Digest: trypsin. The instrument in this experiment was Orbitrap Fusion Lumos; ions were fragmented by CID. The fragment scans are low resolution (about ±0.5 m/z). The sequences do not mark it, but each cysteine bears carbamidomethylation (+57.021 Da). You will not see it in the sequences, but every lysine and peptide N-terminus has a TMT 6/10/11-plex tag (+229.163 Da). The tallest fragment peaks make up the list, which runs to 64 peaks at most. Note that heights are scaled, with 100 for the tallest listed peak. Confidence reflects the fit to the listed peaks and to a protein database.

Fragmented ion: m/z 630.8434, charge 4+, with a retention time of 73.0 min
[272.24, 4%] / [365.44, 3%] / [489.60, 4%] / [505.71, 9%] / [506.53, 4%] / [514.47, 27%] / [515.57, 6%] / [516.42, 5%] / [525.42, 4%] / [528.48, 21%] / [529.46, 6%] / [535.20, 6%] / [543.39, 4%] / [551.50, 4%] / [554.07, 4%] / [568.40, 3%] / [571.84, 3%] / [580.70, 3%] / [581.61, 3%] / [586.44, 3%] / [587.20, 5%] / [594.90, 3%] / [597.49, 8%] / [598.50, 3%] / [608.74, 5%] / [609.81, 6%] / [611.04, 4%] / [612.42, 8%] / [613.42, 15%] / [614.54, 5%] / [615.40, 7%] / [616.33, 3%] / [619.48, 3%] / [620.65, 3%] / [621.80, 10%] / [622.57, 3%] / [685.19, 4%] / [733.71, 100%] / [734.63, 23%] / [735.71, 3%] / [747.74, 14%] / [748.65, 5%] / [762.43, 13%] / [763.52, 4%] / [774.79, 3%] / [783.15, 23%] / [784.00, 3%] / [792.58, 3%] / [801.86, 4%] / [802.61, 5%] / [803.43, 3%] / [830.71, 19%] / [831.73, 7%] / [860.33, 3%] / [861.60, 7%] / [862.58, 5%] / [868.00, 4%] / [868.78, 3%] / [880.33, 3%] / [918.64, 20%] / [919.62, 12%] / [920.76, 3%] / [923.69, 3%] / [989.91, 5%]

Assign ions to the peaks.
- 543.39: y4
- 514.47: y8++
- 733.71: y12++
- 830.71: y14++
- 615.40: b5
- 762.43: b6
- 861.60: b7
- 918.64: b8
- 747.74: b13++
- 783.15: b20+++
- 597.49: b5-H2O
- 528.48: b4 or b9++
- 598.50: b5-H2O M+1
- 616.33: b5 M+1
- 763.52: b6 M+1
- 919.62: b8 M+1

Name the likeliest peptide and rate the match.
GAAVSFVGHPLIDQLQDRPDR (0.99)

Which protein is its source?
Lipid-A-disaccharide synthase (Synpcc7942_0932, Q31PQ7), residues 163 to 183; number of other genes with the same peptide: 1.

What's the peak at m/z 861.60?
The signal at m/z 861.60 corresponds to b7, namely the first 7 residues (GAAVSFV), charge 1+.

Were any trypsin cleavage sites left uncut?
The peptide contains none.

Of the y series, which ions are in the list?
y4, y8, y12 and y14.